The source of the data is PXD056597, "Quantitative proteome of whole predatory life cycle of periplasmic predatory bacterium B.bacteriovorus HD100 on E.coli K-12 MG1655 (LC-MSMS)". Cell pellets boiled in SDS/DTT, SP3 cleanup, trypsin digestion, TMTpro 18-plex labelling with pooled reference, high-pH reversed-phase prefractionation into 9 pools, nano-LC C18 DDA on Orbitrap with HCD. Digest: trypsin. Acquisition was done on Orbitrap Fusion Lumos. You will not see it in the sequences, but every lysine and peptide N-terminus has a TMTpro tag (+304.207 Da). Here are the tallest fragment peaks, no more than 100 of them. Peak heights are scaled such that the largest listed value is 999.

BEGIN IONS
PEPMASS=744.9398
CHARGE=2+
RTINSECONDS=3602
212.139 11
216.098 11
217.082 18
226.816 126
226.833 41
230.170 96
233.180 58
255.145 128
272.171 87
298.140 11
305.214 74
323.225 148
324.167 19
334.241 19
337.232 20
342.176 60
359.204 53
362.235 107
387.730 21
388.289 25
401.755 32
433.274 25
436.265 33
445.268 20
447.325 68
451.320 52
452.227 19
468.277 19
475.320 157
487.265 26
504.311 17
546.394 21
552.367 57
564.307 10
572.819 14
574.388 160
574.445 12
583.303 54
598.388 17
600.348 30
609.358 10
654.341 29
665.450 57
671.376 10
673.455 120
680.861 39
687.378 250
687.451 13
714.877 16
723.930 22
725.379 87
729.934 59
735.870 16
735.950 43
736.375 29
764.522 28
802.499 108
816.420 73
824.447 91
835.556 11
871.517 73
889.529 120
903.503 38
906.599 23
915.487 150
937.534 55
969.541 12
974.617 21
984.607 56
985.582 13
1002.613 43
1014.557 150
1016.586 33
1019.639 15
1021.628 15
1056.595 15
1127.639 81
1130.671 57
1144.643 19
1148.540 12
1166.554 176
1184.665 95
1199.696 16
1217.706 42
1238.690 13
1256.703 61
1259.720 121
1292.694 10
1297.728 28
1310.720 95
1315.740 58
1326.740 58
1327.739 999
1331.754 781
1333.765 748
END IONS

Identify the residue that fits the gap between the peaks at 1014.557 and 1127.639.
The separation is 113.082, consistent with leucine or isoleucine (L/I) at residue mass 113.084.

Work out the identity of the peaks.
mz,ion
255.145,y2-NH3
272.171,y2
305.214,cleaved tag
334.241,a1
342.176,y3-NH3
359.204,y3
362.235,b1
447.325,a2
475.320,b2
487.265,y4
546.394,a3
574.388,b3
600.348,y5
673.455,b4
687.378,y6
802.499,b5
816.420,y7
871.517,b6-H2O
889.529,b6
915.487,y8
974.617,a7
984.607,b7-H2O
1002.613,b7
1014.557,y9
1127.639,y10
1130.671,b8
1199.696,b9-H2O
1217.706,b9
1297.728,b10-NH3

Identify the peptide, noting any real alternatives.
GIVVESIQSPR
Chance of being right: 99%
Could also be: none
Likely also present: YDAAVITK, charge 2, m/z 744.95; its peaks: y1 451.320, y2 552.367, b2 583.303, b3 654.341, y3 665.450, b4 725.379, y4 764.522, b5 824.447, y5 835.556, y6 906.599, b6 937.534